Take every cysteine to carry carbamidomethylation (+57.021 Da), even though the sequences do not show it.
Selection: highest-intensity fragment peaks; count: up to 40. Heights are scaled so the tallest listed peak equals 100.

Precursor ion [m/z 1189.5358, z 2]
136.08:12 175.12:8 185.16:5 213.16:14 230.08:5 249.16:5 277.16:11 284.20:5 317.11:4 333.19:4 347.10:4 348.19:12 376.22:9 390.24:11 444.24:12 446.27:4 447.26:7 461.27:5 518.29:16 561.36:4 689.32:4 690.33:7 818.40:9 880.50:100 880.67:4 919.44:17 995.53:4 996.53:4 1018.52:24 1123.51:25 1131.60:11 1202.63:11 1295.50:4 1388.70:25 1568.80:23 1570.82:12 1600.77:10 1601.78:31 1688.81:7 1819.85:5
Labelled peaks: y1 at 175.12, y3 at 333.19, y4 at 446.27, y8 at 880.50, y9 at 995.53, y14 at 1568.80, b2 at 230.08, b3 at 317.11, y20-NH3 2+ at 1123.51, CEG internal at 347.10, PAYELD internal at 689.32, imm(Y) at 136.08, y9 13C at 996.53
Proposed sequence: DNSCEGFPAYELDPSHLLASR
ID confidence: strong, 90%
Runners-up: -
Modified residues: only the fixed ones | Formula: C102H152N28O36S | Calculated mass: 2377.0645 Da | Backbone bonds with an ion: 8 of 20 | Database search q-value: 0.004 | Observed mass: 2377.057 Da | Residues the ladder does not order: D1-N2, C4-F7, P8-L12, P14-L17, A19-S20

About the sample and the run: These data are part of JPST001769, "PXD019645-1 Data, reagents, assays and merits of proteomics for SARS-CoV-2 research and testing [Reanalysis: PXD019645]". The digest was prepared with trypsin. Spectra from Orbitrap Fusion Lumos.